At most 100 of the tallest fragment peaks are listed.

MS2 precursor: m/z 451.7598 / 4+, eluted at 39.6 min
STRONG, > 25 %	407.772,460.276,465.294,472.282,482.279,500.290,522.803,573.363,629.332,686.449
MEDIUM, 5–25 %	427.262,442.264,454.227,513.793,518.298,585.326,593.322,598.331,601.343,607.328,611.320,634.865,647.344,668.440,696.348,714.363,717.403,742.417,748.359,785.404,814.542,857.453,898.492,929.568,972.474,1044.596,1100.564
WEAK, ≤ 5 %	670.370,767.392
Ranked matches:
  EIKFELDDKILEALK [secure, 99%]
Formula: C83H138N18O26; Matched intensity: 75%; Measured neutral mass: 1803.010 Da
Marked peaks: 407.772 [y7^2]; 442.264 [y4-H2O]; 460.276 [y4]; 465.294 [y8^2]; 500.290 [b4-H2O]; 513.793 [y9-H2O^2]; 518.298 [b4]; 522.803 [y9^2]; 573.363 [y5]; 607.328 [b10-H2O^2]; 629.332 [b5-H2O]; 634.865 [y11-H2O^2]; 647.344 [b5]; 668.440 [y6-H2O]; 686.449 [y6]; 717.403 [y12^2]; 742.417 [b6-H2O]; 814.542 [y7]; 857.453 [b7-H2O]; 929.568 [y8]; 972.474 [b8-H2O]; 1044.596 [y9]; 1100.564 [b9-H2O]

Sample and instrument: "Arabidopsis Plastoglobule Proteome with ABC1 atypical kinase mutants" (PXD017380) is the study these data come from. The sample comes from Arabidopsis thaliana. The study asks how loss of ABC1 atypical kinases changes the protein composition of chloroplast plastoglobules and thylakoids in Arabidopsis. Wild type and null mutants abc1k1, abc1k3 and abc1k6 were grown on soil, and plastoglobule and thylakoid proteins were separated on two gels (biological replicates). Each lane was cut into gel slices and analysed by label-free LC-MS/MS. The sample: strain: Col-0; time: 2.5 weeks growth; medium: soil, 16 hour photoperiod. Proteins were digested with trypsin. Instrument: Q Exactive.